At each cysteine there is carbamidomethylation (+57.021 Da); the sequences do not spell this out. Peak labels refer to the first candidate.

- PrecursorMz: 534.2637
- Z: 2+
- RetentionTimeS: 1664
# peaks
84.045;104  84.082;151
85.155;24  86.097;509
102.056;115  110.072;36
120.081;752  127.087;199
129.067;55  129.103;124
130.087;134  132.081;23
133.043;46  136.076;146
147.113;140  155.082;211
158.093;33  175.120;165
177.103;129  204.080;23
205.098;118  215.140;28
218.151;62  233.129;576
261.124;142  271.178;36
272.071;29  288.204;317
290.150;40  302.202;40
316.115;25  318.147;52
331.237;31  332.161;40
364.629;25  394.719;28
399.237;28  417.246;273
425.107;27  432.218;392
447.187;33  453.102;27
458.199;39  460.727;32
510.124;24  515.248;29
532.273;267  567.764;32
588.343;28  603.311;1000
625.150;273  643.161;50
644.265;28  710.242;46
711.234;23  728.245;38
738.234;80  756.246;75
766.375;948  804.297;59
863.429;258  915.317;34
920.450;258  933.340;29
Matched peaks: 84.045 imm(E-H2O), 86.097 imm(L/I), 102.056 imm(E), 120.081 imm(F), 127.087 internal-GP-CO, 136.076 imm(Y), 155.082 internal-GP, 158.093 y1-NH3, 175.120 y1, 177.103 a2, 205.098 b2, 233.129 internal-PY-CO, 261.124 internal-PY, 271.178 y2-NH3, 288.204 y2, 316.115 internal-ADE, 318.147 internal-GPY, 332.161 internal-PYA, 399.237 y3-H2O, 417.246 y3, 432.218 y7++, 447.187 internal-PYAD, 460.727 y8++, 515.248 y4-NH3, 532.273 y4, 603.311 y5, 766.375 y6, 863.429 y7, 920.450 y8
Assignment: FGPYADELR (99%)
Elemental formula: C49H70N12O15
Intensity explained: 79%
Backbone bonds with an ion: 8 of 8
Observed mass: 1066.513 Da

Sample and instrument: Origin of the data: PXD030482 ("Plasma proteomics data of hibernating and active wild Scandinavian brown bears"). The sample was taken from Ursus arctos arctos. Digested with trypsin. Fragmentation was carried out by HCD, with Q Exactive HF as the instrument.